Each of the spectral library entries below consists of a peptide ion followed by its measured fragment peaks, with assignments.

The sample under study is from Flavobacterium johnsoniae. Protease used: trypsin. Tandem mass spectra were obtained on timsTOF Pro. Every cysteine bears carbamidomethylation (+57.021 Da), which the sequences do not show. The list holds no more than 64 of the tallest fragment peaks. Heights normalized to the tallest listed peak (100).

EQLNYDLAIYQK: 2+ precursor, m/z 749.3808
257.157	9	y2-H2O
258.107	14	b2
289.160	19	?
300.151	8	?
325.188	10	?
400.245	10	?
422.202	8	?
438.236	14	y3
439.232	14	?
460.260	8	?
464.217	9	?
468.216	11	?
502.296	13	?
523.220	9	?
533.272	8	?
548.237	17	?
551.313	12	y4
567.309	8	?
586.266	9	?
599.302	14	?
614.313	14	?
615.280	21	?
622.353	16	y5
648.354	8	?
673.269	8	?
684.309	8	?
685.328	8	?
686.326	45	?
708.866	10	?
708.885	13	?
719.380	13	?
720.312	8	?
720.822	10	?
728.286	9	?
728.833	12	?
735.439	18	y6
736.409	23	?
737.408	26	?
741.361	15	?
744.324	9	?
745.427	8	?
746.315	8	?
786.410	12	?
799.406	18	?
814.412	12	?
819.449	29	?
834.356	8	?
850.462	49	y7
883.444	34	?
885.454	18	?
886.430	9	?
983.521	15	?
1013.526	16	y8
1037.476	8	?
1071.515	22	?
1092.532	13	?
1096.556	23	?
1127.570	58	y9
1163.140	11	?
1199.622	10	?
1240.658	86	y10
1386.633	9	?
1431.748	18	?
1498.762	100	?
Reliability: 99%

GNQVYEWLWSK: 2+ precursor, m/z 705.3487
227.125	12	?
257.129	10	?
266.067	14	?
281.116	7	?
282.116	12	b3-H2O
293.106	12	?
300.130	19	b3
337.145	9	?
375.164	8	?
383.194	12	?
399.192	16	b4
400.201	16	?
415.244	8	?
421.232	8	?
427.213	9	?
434.164	12	?
456.707	9	?
506.139	10	?
533.308	26	y4
554.245	11	?
557.268	7	?
561.497	12	?
564.258	8	?
564.289	9	?
566.755	13	?
573.276	10	?
593.211	7	?
600.961	15	?
602.232	7	?
647.282	8	?
650.263	7	?
674.321	13	?
688.308	7	?
691.315	6	b6
697.323	12	?
702.468	6	?
719.386	27	y5
723.294	6	?
735.362	11	?
740.295	5	?
773.917	9	?
783.360	9	?
798.523	7	?
832.372	8	?
837.414	12	?
848.439	9	y6
868.393	11	?
880.483	7	?
895.436	5	?
932.434	8	?
933.484	8	?
945.433	9	?
948.464	5	?
984.478	8	?
1008.084	19	?
1011.483	100	y7
1052.509	10	?
1061.503	12	?
1079.013	6	?
1081.506	7	?
1110.561	27	y8
1114.050	8	?
1151.537	8	?
1195.588	8	?
Reliability: 99%